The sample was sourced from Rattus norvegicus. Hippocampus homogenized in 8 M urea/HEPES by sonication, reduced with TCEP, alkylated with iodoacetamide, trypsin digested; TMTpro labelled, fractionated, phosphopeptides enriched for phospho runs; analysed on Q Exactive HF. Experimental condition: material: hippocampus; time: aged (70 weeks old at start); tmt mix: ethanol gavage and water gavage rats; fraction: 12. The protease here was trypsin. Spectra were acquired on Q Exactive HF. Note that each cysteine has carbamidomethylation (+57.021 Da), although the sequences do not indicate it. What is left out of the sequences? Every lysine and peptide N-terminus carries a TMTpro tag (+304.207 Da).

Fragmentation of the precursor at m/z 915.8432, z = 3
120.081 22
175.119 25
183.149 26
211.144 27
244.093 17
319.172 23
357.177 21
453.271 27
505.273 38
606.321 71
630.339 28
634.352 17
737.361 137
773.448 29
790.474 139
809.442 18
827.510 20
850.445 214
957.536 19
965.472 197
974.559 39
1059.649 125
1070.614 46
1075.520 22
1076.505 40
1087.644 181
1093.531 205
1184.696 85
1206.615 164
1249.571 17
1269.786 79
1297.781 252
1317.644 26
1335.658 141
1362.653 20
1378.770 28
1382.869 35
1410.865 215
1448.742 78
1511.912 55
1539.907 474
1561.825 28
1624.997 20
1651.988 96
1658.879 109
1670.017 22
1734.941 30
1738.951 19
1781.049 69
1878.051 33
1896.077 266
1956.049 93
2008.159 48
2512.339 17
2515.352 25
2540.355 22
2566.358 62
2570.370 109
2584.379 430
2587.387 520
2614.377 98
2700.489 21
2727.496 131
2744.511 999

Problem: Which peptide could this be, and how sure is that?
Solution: TLRDPSLPLLELQDIMTSVSGR (99%)

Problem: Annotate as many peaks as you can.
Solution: 175.119 (y_1), 183.149 (int LP-CO), 211.144 (int LP), 244.093 (int QD), 319.172 (y_3), 357.177 (int LQD), 453.271 (int PLLE), 505.273 (y_5), 606.321 (y_6), 737.361 (y_7), 773.448 (b_4-NH3), 790.474 (b_4), 850.445 (y_8), 957.536 (b_6-NH3), 965.472 (y_9), 974.559 (b_6), 1059.649 (a_7), 1070.614 (b_16 2+), 1075.520 (y_10-H2O), 1076.505 (y_10-NH3), 1087.644 (b_7), 1093.531 (y_10), 1184.696 (b_8), 1206.615 (y_11), 1269.786 (a_9), 1297.781 (b_9), 1317.644 (y_12-H2O), 1335.658 (y_12), 1382.869 (a_10), 1410.865 (b_10), 1448.742 (y_13), 1511.912 (a_11), 1539.907 (b_11), 1561.825 (y_14), 1658.879 (y_15), 1781.049 (b_13), 1878.051 (b_14-H2O), 1896.077 (b_14), 1956.049 (y_18)

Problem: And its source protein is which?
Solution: Acetyl-CoA carboxylase 1 (Acaca, P11497), residues 887 to 908.

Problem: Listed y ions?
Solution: y1, y3, y5, y6, y7, y8, y9, y10, y11, y12, y13, y14, y15 and y18.

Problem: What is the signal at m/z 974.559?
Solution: The ion b_6 accounts for m/z 974.559: the first 6 residues (TLRDPS), charge 1+.